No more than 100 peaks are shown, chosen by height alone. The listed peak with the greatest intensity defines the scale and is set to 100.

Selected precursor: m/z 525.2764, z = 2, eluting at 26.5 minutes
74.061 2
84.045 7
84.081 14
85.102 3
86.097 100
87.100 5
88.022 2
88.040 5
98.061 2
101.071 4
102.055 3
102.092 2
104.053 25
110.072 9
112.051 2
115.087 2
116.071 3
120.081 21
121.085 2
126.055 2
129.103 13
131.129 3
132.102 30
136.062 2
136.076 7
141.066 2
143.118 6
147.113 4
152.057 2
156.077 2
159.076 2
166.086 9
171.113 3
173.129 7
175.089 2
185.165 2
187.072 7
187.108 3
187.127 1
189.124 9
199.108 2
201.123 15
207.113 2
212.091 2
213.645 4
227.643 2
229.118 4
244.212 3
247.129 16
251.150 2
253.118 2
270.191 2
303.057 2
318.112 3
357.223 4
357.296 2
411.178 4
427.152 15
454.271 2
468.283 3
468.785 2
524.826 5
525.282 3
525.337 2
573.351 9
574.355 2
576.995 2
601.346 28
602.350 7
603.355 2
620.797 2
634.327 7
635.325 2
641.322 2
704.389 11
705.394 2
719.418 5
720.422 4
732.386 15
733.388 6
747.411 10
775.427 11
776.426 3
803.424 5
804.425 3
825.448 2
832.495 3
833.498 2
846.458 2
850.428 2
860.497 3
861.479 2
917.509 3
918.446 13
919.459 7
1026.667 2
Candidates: {"RLSPFMADI": "99%"}
Modified residues: none; Formula: C47H76N12O13S; Calculated mass: 1048.5376 Da; Intensity explained: 61%; Bonds covered: 7 of 8; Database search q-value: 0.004
Matched peaks: imm(L/I) = 86.097; y(1) = 132.102; b(5) = 601.346; imm(M) = 104.053; imm(F) = 120.081; y(2) = 247.129; b(6) = 732.386; int LS = 201.123; b(8) = 918.446; a(7) = 775.427; a(6) = 704.389; a(5) = 573.351; int LS-28 = 173.129; b(5) isotope = 602.350; int AD = 187.072; b(6) isotope = 733.388; imm(D) = 88.040; imm(L/I) isotope = 87.100; b(7) = 803.424; b(3) = 357.223; y(2)-18 = 229.118; int MAD = 318.112; a(7) isotope = 776.426; b(7) isotope = 804.425; b(4)^2+ = 227.643; a(6) isotope = 705.394; b(2) = 270.191; b(5) 2nd isotope = 603.355; a(5) isotope = 574.355; int AD-28 = 159.076; imm(F) isotope = 121.085; b(4) = 454.271

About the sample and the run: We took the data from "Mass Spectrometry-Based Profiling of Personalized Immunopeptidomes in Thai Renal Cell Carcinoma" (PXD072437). The sample was taken from Homo sapiens. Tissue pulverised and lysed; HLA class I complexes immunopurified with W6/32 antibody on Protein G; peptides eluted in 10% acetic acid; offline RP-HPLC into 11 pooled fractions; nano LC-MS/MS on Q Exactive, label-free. No protease was added before measurement. Data acquired on Q Exactive HF.